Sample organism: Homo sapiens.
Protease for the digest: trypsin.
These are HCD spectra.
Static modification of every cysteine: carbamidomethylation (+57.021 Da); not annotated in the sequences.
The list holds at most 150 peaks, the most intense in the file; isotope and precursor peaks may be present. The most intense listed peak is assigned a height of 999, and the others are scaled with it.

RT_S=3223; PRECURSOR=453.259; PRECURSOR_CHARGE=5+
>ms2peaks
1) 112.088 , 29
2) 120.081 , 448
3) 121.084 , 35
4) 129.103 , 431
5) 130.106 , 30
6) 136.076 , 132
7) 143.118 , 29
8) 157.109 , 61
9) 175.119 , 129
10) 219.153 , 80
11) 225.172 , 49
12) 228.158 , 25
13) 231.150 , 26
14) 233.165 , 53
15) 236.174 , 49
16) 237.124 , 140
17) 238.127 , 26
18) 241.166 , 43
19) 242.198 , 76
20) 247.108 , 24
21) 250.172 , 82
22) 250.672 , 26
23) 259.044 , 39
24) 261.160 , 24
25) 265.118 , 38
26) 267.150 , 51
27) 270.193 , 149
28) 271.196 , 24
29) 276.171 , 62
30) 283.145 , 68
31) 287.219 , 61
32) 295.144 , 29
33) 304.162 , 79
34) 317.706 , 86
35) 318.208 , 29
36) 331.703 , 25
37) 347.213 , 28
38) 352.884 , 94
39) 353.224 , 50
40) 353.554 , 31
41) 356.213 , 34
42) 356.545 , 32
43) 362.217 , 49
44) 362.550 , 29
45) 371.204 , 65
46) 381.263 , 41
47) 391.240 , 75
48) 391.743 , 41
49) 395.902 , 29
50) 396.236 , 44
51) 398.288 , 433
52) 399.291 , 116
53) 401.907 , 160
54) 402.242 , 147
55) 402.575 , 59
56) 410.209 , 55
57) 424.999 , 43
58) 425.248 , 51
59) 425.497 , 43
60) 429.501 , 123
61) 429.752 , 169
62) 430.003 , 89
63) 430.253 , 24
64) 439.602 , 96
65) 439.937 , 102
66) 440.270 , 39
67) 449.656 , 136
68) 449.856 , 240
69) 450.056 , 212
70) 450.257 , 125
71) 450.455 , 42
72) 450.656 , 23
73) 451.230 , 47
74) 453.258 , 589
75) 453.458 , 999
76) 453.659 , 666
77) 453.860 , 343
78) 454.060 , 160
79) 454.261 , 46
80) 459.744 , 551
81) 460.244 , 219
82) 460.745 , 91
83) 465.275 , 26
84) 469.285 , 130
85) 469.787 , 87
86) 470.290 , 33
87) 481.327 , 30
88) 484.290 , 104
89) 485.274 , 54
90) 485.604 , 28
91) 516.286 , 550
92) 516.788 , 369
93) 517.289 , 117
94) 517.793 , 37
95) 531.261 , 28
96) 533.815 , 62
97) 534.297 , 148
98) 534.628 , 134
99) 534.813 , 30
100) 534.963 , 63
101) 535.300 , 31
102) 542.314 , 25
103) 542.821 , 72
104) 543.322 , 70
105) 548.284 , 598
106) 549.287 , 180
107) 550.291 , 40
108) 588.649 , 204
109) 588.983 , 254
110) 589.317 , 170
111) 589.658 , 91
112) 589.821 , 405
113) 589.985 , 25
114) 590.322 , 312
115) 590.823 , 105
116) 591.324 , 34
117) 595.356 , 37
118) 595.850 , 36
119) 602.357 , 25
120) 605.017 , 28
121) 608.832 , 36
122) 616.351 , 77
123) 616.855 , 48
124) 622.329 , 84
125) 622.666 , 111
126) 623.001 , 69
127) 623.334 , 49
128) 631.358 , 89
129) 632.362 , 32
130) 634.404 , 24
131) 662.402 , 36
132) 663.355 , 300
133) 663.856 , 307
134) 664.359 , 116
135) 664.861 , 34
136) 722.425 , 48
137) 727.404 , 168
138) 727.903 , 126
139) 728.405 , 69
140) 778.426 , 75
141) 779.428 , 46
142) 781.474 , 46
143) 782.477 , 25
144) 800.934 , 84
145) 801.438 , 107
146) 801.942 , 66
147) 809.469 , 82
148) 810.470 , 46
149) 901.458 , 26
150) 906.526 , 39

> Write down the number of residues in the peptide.
17 residues in total.

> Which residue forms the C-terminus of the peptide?
Arginine [R].

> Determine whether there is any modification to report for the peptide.
No.

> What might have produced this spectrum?
- RLKTYFKFFIVRDPFER	0.99

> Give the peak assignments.
imm(R-NH3): 112.088
imm(F): 120.081
imm(F) isotope: 121.084
imm(Y): 136.076
y1-H2O: 157.109
y1: 175.119
internal FI-CO: 233.165
internal TY-CO: 237.124
internal TY-CO isotope: 238.127
b4-H2O++: 241.166
a2: 242.198
internal TY-H2O: 247.108
b4++: 250.172
b4++ isotope: 250.672
internal FI: 261.160
internal TY: 265.118
internal FF-CO: 267.150
b2: 270.193
b2 isotope: 271.196
internal FK: 276.171
internal FF: 295.144
y2: 304.162
b5++: 331.703
b8+++: 362.217
b8+++ isotope: 362.550
internal VRD: 371.204
b3-NH3: 381.263
b6-H2O++: 396.236
b3: 398.288
b3 isotope: 399.291
y6++: 410.209
prec-H2O^5: 449.656
prec-NH3^5: 449.856
prec-NH3^5 isotope: 450.056
prec-NH3^5 2nd isotope: 450.257
prec-NH3^5 3rd isotope: 450.455
y3: 451.230
prec^5: 453.258
prec^5 isotope: 453.458
prec^5 2nd isotope: 453.659
prec^5 3rd isotope: 453.860
y7++: 459.744
y7++ isotope: 460.244
y7++ 2nd isotope: 460.745
b7++: 469.285
b7++ isotope: 469.787
b7++ 2nd isotope: 470.290
b4-H2O: 481.327
internal IVRD: 484.290
y11+++: 485.274
y8++: 516.286
y8++ isotope: 516.788
y8++ 2nd isotope: 517.289
y8++ 3rd isotope: 517.793
y4-NH3: 531.261
b8-H2O++: 533.815
y12+++: 534.297
y12+++ isotope: 534.628
y12+++ 2nd isotope: 534.963
y12+++ 3rd isotope: 535.300
b8++: 542.821
b8++ isotope: 543.322
y4: 548.284
y4 isotope: 549.287
y4 2nd isotope: 550.291
y13+++: 588.649
y13+++ isotope: 588.983
y13+++ 2nd isotope: 589.317
y9++: 589.821
y9++ isotope: 590.322
y9++ 2nd isotope: 590.823
y9++ 3rd isotope: 591.324
b9++: 616.351
b9++ isotope: 616.855
y14+++: 622.329
y14+++ isotope: 622.666
y14+++ 2nd isotope: 623.001
y14+++ 3rd isotope: 623.334
a5: 634.404
b5: 662.402
y10++: 663.355
y10++ isotope: 663.856
y10++ 2nd isotope: 664.359
y10++ 3rd isotope: 664.861
b11++: 722.425
y11++: 727.404
y11++ isotope: 727.903
y11++ 2nd isotope: 728.405
a6: 781.474
a6 isotope: 782.477
y12++: 800.934
y12++ isotope: 801.438
y12++ 2nd isotope: 801.942
b6: 809.469
b6 isotope: 810.470
y7-NH3: 901.458
b14++: 906.526

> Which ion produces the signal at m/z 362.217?
At m/z 362.217 the ion is b8+++, which denotes the first 8 residues (RLKTYFKF), charge 3+.

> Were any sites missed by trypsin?
Missed after R1, K3, K7 and R12; count 4.